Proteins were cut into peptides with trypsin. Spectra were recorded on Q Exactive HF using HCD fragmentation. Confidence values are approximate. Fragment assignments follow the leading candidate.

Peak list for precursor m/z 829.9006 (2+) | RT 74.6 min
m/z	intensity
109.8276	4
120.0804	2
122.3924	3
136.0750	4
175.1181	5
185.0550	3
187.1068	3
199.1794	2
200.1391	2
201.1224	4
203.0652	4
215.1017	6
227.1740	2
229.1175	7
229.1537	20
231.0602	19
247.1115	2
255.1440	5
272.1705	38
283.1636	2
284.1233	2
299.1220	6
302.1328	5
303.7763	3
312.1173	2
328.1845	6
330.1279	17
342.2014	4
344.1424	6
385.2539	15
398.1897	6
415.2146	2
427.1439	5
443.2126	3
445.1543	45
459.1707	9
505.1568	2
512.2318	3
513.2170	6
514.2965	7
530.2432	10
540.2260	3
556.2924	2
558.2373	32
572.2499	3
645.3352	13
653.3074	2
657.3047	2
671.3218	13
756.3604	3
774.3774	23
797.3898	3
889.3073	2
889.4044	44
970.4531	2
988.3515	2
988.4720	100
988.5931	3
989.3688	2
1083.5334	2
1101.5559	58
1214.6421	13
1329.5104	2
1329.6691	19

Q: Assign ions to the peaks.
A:
* 988.4720 = y(8)
* 1101.5559 = y(9)
* 445.1543 = b(4)
* 889.4044 = y(7)
* 272.1705 = y(2)
* 558.2373 = b(5)
* 774.3774 = y(6)
* 1329.6691 = y(11)
* 231.0602 = b(2)
* 330.1279 = b(3)
* 385.2539 = y(3)
* 671.3218 = b(6)
* 1214.6421 = y(10)
* 645.3352 = y(5)
* 530.2432 = a(5)
* 229.1175 = internal-DL
* 514.2965 = y(4)
* 215.1017 = internal-DV
* 328.1845 = internal-VDL
* 344.1424 = internal-VDE
* 175.1181 = y(1)
* 255.1440 = y(2)-NH3
* 427.1439 = b(4)-H2O
* 302.1328 = a(3)
* 201.1224 = internal-DL-CO
* 203.0652 = a(2)
* 342.2014 = internal-DLI
* 187.1068 = internal-DV-CO
* 756.3604 = y(6)-H2O
* 443.2126 = internal-DVDL
* 540.2260 = b(5)-H2O
* 312.1173 = b(3)-H2O
* 227.1740 = internal-LI
* 970.4531 = y(8)-H2O
* 653.3074 = b(6)-H2O
* 505.1568 = internal-DEME
* 199.1794 = internal-LI-CO

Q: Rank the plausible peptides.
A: DDVDLIVDEMEIPR
Probability: 99%
Close rivals: nothing close

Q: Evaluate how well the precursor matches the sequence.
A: The m/z calculates to 829.9007, so the error is -0.2 ppm.

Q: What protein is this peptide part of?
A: Huntingtin-interacting protein K-like (LOC116295739, A0A6P8HVY0, Actinia tenebrosa), residues 66 to 79.